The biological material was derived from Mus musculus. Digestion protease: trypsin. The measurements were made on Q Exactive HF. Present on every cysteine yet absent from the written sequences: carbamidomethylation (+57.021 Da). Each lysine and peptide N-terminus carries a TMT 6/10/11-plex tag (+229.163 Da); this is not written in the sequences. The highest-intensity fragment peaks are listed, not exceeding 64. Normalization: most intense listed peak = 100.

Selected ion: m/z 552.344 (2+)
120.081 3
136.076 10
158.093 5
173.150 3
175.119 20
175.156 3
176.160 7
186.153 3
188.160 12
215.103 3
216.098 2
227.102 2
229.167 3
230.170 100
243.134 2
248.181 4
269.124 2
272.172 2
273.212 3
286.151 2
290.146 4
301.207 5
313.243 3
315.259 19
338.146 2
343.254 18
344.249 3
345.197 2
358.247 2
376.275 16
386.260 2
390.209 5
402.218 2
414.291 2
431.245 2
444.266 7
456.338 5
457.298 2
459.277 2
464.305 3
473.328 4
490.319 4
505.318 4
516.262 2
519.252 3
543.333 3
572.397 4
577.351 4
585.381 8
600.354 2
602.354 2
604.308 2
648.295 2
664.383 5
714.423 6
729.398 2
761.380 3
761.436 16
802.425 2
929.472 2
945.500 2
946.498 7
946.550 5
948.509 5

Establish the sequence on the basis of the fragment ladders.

Precursor m/z 552.344 at 2+ works out to 1102.673 Da neutral mass.

y ladder, starting at 19.018 for water plus a proton, read from the C-terminus:
y1 376.275: +357.257 = K(+229.16)
y? 490.319: +114.044 = a gap consistent with N, or G + G
y? 577.351: +87.032 = S
y? 664.383: +87.032 = S
y? 761.436: +97.053 = P
Final y -> MH+: 342.24 = L/I with the terminal +229.16

The steps fix LPSS[gap 114.044]K, where a mass stands for residues that they leave open. Leu and Ile weigh the same, so both are written L.

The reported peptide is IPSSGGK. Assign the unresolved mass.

Gap 114.044 -> GG (114.043)
Peptide mass: 1102.675 Da (calculated).

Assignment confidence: high, 98%
Annotated peaks: 230.170: tag ion; 315.259: a1; 343.254: b1; 376.275: y1; 490.319: y3; 577.351: y4; 664.383: y5; 761.436: y6